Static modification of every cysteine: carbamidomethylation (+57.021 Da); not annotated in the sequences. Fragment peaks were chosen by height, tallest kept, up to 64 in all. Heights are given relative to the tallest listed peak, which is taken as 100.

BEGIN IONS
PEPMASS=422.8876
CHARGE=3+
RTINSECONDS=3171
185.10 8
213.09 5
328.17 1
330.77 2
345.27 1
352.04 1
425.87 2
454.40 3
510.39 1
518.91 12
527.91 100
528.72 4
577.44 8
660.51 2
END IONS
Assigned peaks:
425.87  y8^2+
454.40  y9^2+
527.91  y10^2+
577.44  y11^2+
213.09  b2
518.91  y10-18^2+
185.10  a2
Putative IDs:
  LVFGHTFSSSGK (fairly high, 90%)
PTMs: none | Precursor mass error: +0.4 ppm | Intensity explained: 92% | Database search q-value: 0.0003 | Source protein: Lipoprotein (mhp378, Q600S6) | Position in protein: 56-67 | Species: Mesomycoplasma hyopneumoniae | Neutral mass: 1265.641 Da

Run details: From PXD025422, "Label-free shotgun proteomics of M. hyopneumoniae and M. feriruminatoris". The study's record names Mesomycoplasma hyopneumoniae 232 and Mycoplasma feriruminatoris. The sample: strain: 232; material: cells; medium: Hayflick medium without glucose with 0.5% sodium pyruvate; time: 48 h growth. Proteolytic enzyme: trypsin. For these measurements the instrument was LTQ Orbitrap Velos and fragmentation was done by CID. Low-resolution MS/MS; allow 0.5 m/z on fragment masses.